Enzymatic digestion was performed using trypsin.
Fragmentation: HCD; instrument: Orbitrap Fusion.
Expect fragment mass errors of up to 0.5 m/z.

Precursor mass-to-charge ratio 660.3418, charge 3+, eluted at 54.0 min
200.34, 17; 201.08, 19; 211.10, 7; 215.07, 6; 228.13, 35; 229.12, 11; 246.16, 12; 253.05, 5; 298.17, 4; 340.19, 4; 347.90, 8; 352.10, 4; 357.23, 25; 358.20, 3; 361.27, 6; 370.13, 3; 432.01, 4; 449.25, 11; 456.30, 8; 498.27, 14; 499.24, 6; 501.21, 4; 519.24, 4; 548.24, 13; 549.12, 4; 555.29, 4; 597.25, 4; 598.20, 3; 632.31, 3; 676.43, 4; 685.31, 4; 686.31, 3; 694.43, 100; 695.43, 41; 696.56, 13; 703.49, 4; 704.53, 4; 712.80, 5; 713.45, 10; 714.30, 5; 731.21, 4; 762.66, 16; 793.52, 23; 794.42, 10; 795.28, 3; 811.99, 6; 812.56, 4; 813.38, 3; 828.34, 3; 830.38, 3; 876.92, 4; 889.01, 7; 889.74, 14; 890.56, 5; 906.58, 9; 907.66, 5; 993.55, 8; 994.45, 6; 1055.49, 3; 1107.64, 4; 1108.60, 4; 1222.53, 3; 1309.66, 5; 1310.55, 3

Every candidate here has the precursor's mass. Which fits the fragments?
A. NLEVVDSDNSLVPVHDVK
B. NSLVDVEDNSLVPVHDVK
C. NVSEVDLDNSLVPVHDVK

Answer: A
Matched b and y ions per candidate: 20 for A, 13 for B and 11 for C.

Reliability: 0.99
Interpreted peaks: {"y2 +VK": 246.16, "y3 +D": 361.27, "y4 +H": 498.27, "y6 +PV": 694.43, "y6++": 347.90, "y7 +V": 793.52, "y8 +L": 906.58, "y9 +S": 993.55, "y10 +N": 1107.64, "y12 +SD": 1309.66, "y13++ +D": 712.80, "y14++ +V": 762.66, "y15++ +V": 811.99, "b2 +NL": 228.13, "b3 +E": 357.23, "b4 +V": 456.30, "b5 +V": 555.29, "y6-H2O": 676.43, "b2-NH3": 211.10, "b3-NH3": 340.19, "b10-H2O": 1055.49, "b3 M+1": 358.20, "y4 M+1": 499.24, "y6 M+1": 695.43, "y7 M+1": 794.42, "y8 M+1": 907.66, "y9 M+1": 994.45, "y10 M+1": 1108.60, "y12 M+1": 1310.55}